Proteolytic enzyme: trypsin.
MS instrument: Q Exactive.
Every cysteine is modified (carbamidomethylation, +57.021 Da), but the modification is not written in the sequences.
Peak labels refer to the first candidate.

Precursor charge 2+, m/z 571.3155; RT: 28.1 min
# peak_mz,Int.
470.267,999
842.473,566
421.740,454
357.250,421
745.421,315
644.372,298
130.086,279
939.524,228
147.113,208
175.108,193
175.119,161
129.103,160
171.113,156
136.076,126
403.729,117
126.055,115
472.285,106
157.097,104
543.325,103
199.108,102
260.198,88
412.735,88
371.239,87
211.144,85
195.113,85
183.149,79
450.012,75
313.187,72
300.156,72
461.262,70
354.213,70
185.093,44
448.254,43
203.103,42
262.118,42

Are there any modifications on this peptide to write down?
No, nothing to report.

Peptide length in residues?
Residue count: 11.

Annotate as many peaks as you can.
175.119 y1 +R, 371.239 y3 +PV, 472.285 y4 +T, 543.325 y5 +A, 644.372 y6 +T, 745.421 y7 +T, 842.473 y8 +P, 421.740 y8(2+), 939.524 y9 +P, 470.267 y9(2+), 203.103 b2 +TT, 300.156 b3 +P, 354.213 y3-NH3, 412.735 y8-H2O(2+), 461.262 y9-H2O(2+), 185.093 b2-H2O, 175.108 a2, 171.113 TP-CO internal, 195.113 PP internal, 199.108 TP internal

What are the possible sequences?
TTPPTTATPVR
Confidence: 99%
Also possible: none close